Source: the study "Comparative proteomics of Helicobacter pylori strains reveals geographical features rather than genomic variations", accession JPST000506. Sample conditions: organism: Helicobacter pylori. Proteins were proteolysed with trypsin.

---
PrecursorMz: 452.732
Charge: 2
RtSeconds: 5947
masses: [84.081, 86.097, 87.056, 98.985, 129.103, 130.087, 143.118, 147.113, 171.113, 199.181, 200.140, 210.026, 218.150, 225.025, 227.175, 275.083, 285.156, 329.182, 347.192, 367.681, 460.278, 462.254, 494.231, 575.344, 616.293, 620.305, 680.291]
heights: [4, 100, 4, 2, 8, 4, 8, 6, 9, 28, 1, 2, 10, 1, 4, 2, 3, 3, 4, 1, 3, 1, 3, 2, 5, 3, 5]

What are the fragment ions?
y1: 147.113
y2: 218.150
y3: 347.192
y4: 460.278
y5: 620.305
y6^2+: 367.681
b2: 171.113
b3: 285.156
y1-H2O: 129.103
y1-NH3: 130.087
y2-H2O: 200.140
y3-H2O: 329.182
a2: 143.118
internal NC[Carbamidomethyl]: 275.083
immonium K-NH3: 84.081
immonium L/I: 86.097
immonium N: 87.056

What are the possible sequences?
LGNC[Carbamidomethyl]LEAK (secure, 99%)

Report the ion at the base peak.
The ion observed at m/z 86.097 is immonium L/I. It represents the immonium ion of leucine or isoleucine.

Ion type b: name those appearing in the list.
b2 and b3.

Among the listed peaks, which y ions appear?
y1, y2, y3, y4, y5 and y6.